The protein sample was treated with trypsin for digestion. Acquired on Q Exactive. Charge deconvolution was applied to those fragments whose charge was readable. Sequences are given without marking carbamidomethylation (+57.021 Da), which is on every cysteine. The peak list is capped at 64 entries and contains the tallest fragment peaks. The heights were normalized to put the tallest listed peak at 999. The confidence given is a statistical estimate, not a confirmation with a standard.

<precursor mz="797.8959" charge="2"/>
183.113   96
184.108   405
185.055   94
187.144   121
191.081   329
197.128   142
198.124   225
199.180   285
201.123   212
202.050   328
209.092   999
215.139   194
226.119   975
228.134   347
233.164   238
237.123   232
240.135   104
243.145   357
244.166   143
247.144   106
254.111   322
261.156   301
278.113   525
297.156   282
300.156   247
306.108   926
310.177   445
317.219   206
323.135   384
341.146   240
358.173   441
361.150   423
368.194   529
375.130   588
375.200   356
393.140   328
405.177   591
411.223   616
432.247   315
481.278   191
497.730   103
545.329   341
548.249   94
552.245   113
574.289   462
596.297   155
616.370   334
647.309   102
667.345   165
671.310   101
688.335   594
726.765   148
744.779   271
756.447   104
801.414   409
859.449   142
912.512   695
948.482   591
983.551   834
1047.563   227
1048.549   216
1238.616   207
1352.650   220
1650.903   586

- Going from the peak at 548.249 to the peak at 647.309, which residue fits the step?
  The gap equals 99.060 and corresponds to valine (V), which has a residue mass of 99.068.

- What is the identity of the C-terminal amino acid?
  Lysine (K).

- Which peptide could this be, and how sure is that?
  NKDW[Trp->Kynurenin]VFINYTYK
Chance of being right: 0.90

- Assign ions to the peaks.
  226.119 -> b2-NH3; 243.145 -> b2; 310.177 -> y2; 341.146 -> b3-NH3; 358.173 -> b3; 405.177 -> int(DW[Trp->Kynurenin]V); 411.223 -> y3; 548.249 -> b4; 552.245 -> int(DW[Trp->Kynurenin]VF); 574.289 -> y4; 647.309 -> b5; 671.310 -> y5-NH3; 688.335 -> y5; 801.414 -> y6; 948.482 -> y7; 1047.563 -> y8; 1352.650 -> y10